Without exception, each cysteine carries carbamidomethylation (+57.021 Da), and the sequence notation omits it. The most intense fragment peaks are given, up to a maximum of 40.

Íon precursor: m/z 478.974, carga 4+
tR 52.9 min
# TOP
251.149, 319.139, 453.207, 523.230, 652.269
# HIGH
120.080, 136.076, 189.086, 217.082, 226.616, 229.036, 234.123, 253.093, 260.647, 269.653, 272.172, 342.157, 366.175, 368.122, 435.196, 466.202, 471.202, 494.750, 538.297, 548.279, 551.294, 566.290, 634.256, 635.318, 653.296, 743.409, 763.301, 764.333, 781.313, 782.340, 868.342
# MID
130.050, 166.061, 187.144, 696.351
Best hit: CAHGQEELNEWLDRR
ID confidence: 60%
Other possibilities: something else (confidence 40%)
Observed mass: 1911.867 Da
Fragment ions: 494.750 y7++, 551.294 y8++

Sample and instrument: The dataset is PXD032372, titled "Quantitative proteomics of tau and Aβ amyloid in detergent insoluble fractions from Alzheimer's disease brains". The specimen is from Homo sapiens. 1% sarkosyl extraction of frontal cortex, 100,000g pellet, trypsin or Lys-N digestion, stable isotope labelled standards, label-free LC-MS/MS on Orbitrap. The sample: material: frontal cortex; clinical group: Alzheimer's disease. The proteins were cleaved with trypsin. Spectra were recorded on Orbitrap Eclipse using HCD fragmentation.